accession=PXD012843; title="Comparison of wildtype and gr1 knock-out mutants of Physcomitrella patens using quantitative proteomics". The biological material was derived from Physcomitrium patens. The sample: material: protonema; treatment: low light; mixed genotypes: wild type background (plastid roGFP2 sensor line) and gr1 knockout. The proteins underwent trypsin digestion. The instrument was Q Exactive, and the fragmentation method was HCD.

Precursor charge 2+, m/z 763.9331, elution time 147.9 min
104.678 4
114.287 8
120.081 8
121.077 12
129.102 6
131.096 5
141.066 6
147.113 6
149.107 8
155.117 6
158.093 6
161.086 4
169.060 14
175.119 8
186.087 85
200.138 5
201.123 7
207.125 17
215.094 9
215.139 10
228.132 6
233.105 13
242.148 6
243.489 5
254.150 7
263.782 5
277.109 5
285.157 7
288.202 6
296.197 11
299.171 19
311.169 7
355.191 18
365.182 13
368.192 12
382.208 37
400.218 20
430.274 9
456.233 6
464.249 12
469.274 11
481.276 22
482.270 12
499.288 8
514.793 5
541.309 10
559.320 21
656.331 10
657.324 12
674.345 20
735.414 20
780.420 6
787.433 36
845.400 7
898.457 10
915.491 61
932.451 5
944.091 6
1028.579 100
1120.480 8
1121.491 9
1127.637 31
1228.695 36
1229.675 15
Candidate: ANITVIQIDEAALR, high
Formula: C66H115N19O22
Theoretical neutral mass: 1525.8464 Da
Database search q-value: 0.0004
Observed mass: 1525.852 Da
Order not shown by the fragments: A1-N2
Matched peaks:
- 158.093: a_2
- 169.060: b_2-NH3
- 175.119: y_1
- 186.087: b_2
- 200.138: internal NI-CO
- 201.123: internal TV
- 215.139: internal IT
- 228.132: internal NI
- 242.148: internal IQ
- 288.202: y_2
- 299.171: b_3
- 382.208: b_4-H2O
- 400.218: b_4
- 430.274: y_4
- 481.276: b_5-H2O
- 499.288: b_5
- 514.793: y_9^2
- 541.309: y_5-H2O
- 559.320: y_5
- 656.331: y_6-H2O
- 657.324: y_6-NH3
- 674.345: y_6
- 787.433: y_7
- 898.457: y_8-NH3
- 915.491: y_8
- 1028.579: y_9
- 1127.637: y_10
- 1228.695: y_11